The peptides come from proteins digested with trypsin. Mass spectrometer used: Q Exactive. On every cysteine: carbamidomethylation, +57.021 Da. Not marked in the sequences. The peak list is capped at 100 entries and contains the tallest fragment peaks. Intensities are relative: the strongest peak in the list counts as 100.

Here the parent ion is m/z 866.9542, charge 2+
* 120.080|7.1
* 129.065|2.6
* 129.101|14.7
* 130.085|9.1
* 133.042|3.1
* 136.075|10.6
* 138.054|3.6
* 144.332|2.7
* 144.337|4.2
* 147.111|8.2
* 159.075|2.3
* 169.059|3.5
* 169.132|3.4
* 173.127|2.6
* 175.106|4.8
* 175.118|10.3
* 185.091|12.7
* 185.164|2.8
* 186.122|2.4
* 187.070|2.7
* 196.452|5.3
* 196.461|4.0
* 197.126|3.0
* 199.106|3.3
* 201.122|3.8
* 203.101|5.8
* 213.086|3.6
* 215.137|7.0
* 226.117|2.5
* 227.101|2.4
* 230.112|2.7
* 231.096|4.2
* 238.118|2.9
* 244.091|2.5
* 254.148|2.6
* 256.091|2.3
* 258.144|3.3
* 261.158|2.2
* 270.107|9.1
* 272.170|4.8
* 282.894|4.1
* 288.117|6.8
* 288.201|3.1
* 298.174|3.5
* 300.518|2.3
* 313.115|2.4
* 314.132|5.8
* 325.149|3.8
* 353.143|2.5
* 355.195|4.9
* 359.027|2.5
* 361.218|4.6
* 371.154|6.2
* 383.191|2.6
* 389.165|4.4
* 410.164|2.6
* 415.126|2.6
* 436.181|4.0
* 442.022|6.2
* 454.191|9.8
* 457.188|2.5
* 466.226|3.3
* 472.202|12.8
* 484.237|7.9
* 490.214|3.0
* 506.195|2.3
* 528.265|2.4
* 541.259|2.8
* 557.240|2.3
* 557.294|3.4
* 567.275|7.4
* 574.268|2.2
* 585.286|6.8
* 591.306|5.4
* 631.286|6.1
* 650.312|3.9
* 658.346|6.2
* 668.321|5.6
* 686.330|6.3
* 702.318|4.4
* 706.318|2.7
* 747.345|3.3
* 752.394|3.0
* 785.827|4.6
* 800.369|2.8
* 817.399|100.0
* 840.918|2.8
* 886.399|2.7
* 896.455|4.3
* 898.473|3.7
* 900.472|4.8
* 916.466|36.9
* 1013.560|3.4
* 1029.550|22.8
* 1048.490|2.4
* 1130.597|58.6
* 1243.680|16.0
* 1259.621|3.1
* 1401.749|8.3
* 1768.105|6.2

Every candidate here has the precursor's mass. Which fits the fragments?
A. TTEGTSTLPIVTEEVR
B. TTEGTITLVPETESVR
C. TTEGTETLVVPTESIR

Answer: B, TTEGTITLVPETESVR. Matching b and y ions: 6 for A, 12 for B and 7 for C.

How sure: very high, 99%
Annotated peaks:
159.075 GT internal
169.059 EG-18 internal
169.132 VP-28 internal
175.106 a2
175.118 y1
185.091 b2-18
187.070 EG internal
197.126 VP internal
199.106 PE-28 internal
203.101 b2
213.086 TE-18 internal
215.137 TI internal
227.101 PE internal
231.096 TE internal
270.107 TEG-18 internal
288.117 TEG internal
314.132 b3-18
361.218 y3
371.154 b4-18
389.165 b4
457.188 PETE internal
472.202 b5-18
490.214 b5
557.294 y10-17^2
585.286 b6-18
591.306 y5
686.330 b7-18
800.369 y7-17
817.399 y7
916.466 y8
1029.550 y9
1130.597 y10
1243.680 y11
1401.749 y13